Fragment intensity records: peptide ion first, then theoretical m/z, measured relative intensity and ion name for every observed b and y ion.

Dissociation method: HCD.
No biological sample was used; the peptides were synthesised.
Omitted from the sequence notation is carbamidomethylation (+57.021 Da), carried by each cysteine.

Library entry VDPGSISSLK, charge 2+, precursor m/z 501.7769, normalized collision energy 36
147.113	22	y1
215.103	22	b2
260.197	9	y2
347.229	9	y3
394.729	100	y8²⁺
434.261	24	y4
547.345	8	y5
634.377	28	y6
691.398	90	y7
788.451	56	y8
903.478	4	y9

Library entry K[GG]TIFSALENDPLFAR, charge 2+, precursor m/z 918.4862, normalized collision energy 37
175.119	10	y1
246.156	5	y2
344.193	6	b2
393.224	3	y3
457.277	6	b3
603.361	100	y5
718.388	2	y6
832.431	3	y7
961.474	8	y8
1074.558	8	y9
1145.595	9	y10
1232.627	20	y11
1233.611	8	b10
1379.695	20	y12
1492.779	9	y13
1593.827	3	y14

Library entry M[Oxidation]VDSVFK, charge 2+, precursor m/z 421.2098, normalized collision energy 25
147.113	31	y1
247.111	12	b2
294.181	41	y2
362.138	7	b3
393.250	7	y3
449.170	3	b4
480.282	21	y4
548.238	2	b5
595.309	100	y5
694.377	25	y6

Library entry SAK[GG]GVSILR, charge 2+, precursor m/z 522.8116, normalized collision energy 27
159.076	6	b2
175.119	8	y1
288.203	7	y2
401.214	53	b3
401.287	5	y3
443.777	79	y7²⁺
458.236	4	b4
479.296	12	y8²⁺
488.319	28	y4
557.304	8	b5
587.388	11	y5
644.409	100	y6
757.420	2	b7
870.504	2	b8
886.547	15	y7

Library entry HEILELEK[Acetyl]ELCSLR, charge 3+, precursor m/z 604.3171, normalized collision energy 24
175.119	14	y1
267.109	7	b2
268.136	7	y4²⁺
288.203	8	y2
311.663	3	b5²⁺
324.679	14	y5²⁺
368.205	4	b6²⁺
375.235	36	y3
380.193	9	b3
389.200	4	y6²⁺
432.727	1	b7²⁺
474.253	47	y7²⁺
493.277	17	b4
517.779	34	b8²⁺
535.266	82	y4
538.774	10	y8²⁺
582.301	30	b9²⁺
595.316	11	y9²⁺
622.320	65	b5
638.843	8	b10²⁺
648.350	83	y5
735.404	58	b6
777.392	100	y6
864.446	54	b7
947.498	47	y7
1034.552	16	b8
1076.541	13	y8
1163.594	29	b9
1276.678	6	b10

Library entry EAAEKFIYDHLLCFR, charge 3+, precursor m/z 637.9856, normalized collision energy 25
175.119	3	y1
201.087	19	b2
272.124	7	b3
322.187	3	y2
401.167	6	b4
423.226	37	y6²⁺
480.740	6	y7²⁺
482.218	18	y3
529.262	1	b5
562.271	13	y8²⁺
595.302	100	y4
602.785	37	b10²⁺
618.813	11	y9²⁺
659.327	23	b11²⁺
676.330	4	b6
692.348	39	y10²⁺
708.386	40	y5
715.869	4	b12²⁺
756.395	26	y11²⁺
789.414	5	b7
795.885	2	b13²⁺
820.916	16	y12²⁺
845.445	7	y6
856.435	33	y13²⁺
891.953	2	y14²⁺
952.477	2	b8
960.472	5	y7
1067.504	11	b9
1123.535	4	y8
1204.563	1	b10

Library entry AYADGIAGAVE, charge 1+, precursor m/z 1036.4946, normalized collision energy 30
235.108	61	b2
247.129	47	y2
306.145	46	b3
375.187	8	y4
421.172	50	b4
446.225	35	y5
478.193	93	b5
591.277	100	b6
662.314	43	b7
719.336	75	b8
790.373	78	b9

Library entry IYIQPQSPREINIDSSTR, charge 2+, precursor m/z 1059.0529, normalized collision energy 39
175.119	36	y1
276.167	7	y2
277.155	100	b2
363.199	3	y3
390.239	11	b3
450.231	95	y4
518.297	4	b4
644.336	7	y11²⁺
678.342	8	y6
687.852	3	y12²⁺
792.385	6	y7
800.408	9	y14²⁺
905.469	9	y8
921.473	4	b16²⁺
1034.511	7	y9
1667.875	20	b14

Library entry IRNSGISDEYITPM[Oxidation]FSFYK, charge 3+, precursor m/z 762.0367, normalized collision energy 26
147.113	6	y1
310.176	5	y2
364.706	2	b7²⁺
384.235	1	b3
422.220	7	b8²⁺
457.245	3	y3
468.220	57	y7²⁺
486.741	21	b9²⁺
518.744	28	y8²⁺
528.289	3	b5
544.277	4	y4
568.273	21	b10²⁺
575.286	1	y9²⁺
624.815	8	b11²⁺
641.373	19	b6
656.818	1	y10²⁺
675.338	29	b12²⁺
691.345	8	y5
728.405	7	b7
838.380	5	y6
843.432	17	b8
935.433	100	y7
972.474	83	b9
1036.481	83	y8
1135.538	78	b10
1149.565	28	y9
1248.622	22	b11
1312.628	7	y10
1349.670	14	b12

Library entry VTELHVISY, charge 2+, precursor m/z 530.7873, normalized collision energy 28
182.081	71	y1
201.123	34	b2
269.113	100	y2
290.658	1	b5²⁺
330.166	3	b3
340.192	9	b6²⁺
382.197	2	y3
396.734	2	b7²⁺
440.250	3	b8²⁺
443.250	2	b4
481.253	10	y8²⁺
580.309	46	b5
618.325	10	y5
679.377	80	b6
731.409	9	y6
792.461	63	b7
860.451	36	y7
879.493	31	b8
961.499	43	y8

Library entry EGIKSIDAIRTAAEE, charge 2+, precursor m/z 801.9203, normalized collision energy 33
148.060	5	y1
187.071	20	b2
277.103	3	y2
300.155	10	b3
348.140	2	y3
428.250	5	b4
515.282	15	b5
542.311	2	b10²⁺
592.835	1	b11²⁺
628.366	11	b6
652.346	37	y12²⁺
663.872	5	b13²⁺
676.326	15	y6
708.888	3	y13²⁺
728.394	11	b14²⁺
737.399	9	y14²⁺
743.393	4	b7
789.410	10	y7
814.430	2	b8
860.447	38	y8
927.515	1	b9
975.474	45	y9
1088.558	34	y10
1175.590	100	y11
1303.685	17	y12
1326.738	1	b13

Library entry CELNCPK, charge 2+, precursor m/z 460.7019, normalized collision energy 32
147.113	27	y1
244.166	100	y2
290.081	60	b2
403.165	16	b3
404.196	44	y3
517.208	9	b4
518.239	51	y4
631.323	85	y5
677.238	3	b5
760.366	22	y6